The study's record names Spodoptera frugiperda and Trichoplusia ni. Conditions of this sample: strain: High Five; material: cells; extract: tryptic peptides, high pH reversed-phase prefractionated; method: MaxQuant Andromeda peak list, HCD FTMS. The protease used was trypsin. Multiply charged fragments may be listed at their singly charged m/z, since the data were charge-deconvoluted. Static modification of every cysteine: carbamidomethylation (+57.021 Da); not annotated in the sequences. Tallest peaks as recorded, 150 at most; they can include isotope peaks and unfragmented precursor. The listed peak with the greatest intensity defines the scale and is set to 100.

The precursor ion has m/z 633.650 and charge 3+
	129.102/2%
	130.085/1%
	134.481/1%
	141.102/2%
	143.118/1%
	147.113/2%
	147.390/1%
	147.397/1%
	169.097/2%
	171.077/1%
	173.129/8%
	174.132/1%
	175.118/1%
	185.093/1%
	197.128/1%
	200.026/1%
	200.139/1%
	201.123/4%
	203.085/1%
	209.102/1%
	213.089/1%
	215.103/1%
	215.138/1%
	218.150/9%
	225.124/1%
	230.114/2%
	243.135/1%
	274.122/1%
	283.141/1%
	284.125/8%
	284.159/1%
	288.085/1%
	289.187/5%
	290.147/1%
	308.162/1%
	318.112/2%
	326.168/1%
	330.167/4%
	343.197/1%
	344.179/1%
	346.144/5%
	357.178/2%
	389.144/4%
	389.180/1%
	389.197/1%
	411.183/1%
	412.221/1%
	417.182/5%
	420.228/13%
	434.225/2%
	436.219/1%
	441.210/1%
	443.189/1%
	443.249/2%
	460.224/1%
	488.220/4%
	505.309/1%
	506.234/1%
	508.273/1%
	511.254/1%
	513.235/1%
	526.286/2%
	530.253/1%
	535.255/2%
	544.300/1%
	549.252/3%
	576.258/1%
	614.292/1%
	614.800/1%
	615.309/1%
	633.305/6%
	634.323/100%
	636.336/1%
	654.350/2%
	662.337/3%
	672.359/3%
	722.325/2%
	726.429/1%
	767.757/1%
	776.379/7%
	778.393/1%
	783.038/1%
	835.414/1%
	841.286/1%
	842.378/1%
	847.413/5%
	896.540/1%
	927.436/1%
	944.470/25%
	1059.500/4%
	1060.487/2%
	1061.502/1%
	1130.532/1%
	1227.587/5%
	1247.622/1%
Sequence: TVELTQPADPANLDSEAK
Match probability: 0.99
Mods: none
Formula: C80H131N21O32
Calculated mass: 1897.9269 Da
Intensity explained: 41%
Bonds covered: 15 of 17
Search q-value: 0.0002
Protein: Acetyl-CoA carboxylase isoform X1 (LOC113498903, A0A7E5W2N9)
Position in protein: 2027-2044
Observed mass: 1897.928 Da
Order not fixed by the main ion series: T1-V2, S15-E16
Explained peaks: 944.47 = y(9), 218.15 = y(2), 284.13 = PAD internal, 173.13 = a(2), 776.38 = y(7), 847.41 = y(8), 1227.59 = y(12), 1059.50 = y(10), 201.12 = b(2), 330.17 = b(3), 672.36 = b(6), 549.25 = y(5), 662.34 = y(6), 147.11 = y(1), 443.25 = b(4), 434.23 = y(4), 526.29 = b(5)-H2O, 230.11 = TQ internal, 141.10 = PA-CO internal, 654.35 = b(6)-H2O, 169.10 = PA internal, 129.10 = y(1)-H2O, 614.29 = y(12) 2+, 200.14 = y(2)-H2O, 511.25 = PANLD internal, 215.14 = LT internal, 1130.53 = y(11), 927.44 = y(9)-NH3, 283.14 = PAN internal, 544.30 = b(5), 614.80 = y(12) 2+ isotope, 343.20 = LTQ internal, 209.10 = y(4)-NH3 2+, 185.09 = DP-CO internal, 530.25 = y(10) 2+, 243.14 = EL internal, 197.13 = LT-H2O internal, 213.09 = DP internal, 174.13 = a(2) isotope, 225.12 = EL-H2O internal, 130.09 = y(1)-NH3